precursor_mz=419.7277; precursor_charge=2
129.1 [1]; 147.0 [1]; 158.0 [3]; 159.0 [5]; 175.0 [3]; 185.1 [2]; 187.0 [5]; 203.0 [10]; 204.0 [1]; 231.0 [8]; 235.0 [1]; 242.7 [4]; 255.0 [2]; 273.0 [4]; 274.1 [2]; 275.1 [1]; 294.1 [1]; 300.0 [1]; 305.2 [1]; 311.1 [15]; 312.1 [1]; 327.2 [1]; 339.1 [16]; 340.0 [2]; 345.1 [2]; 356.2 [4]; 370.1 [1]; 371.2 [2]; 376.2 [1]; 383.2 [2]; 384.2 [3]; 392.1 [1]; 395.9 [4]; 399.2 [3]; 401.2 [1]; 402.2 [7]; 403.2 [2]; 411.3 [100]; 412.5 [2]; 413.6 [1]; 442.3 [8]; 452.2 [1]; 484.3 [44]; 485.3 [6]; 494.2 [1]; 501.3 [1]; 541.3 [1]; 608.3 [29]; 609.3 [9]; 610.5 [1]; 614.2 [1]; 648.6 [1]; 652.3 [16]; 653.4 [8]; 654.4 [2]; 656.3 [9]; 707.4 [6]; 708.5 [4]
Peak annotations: 608.3 y5 | 707.4 y6 +V | 231.0 b2 +MV | 203.0 a2 | 609.3 y5 iso1
Possible identities:
- MVNVTFK (prob. 90%)
Elemental formula: C38H63N9O10S | Precursor error: -1.2 ppm | Backbone bonds with an ion: 2 of 6 | Protein's organism: Thermaerobacillus caldiproteolyticus | Order not shown by the fragments: N3-K7

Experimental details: The biological material was derived from Thermaerobacillus caldiproteolyticus. The sample: strain: 1A02591; material: culture supernatant (secretome); medium: casein medium (0.3% casein, 0.2% yeast extract, artificial seawater, pH 7.5); time: 12 h growth at 55°C; extract: TCA/acetone precipitated proteins, trypsin digest; genome: JAEILW000000000. Peptides were generated by digestion with trypsin. Spectra from LTQ Orbitrap Elite, fragmentation method CID. MS2 resolution: low (0.5 m/z tolerance).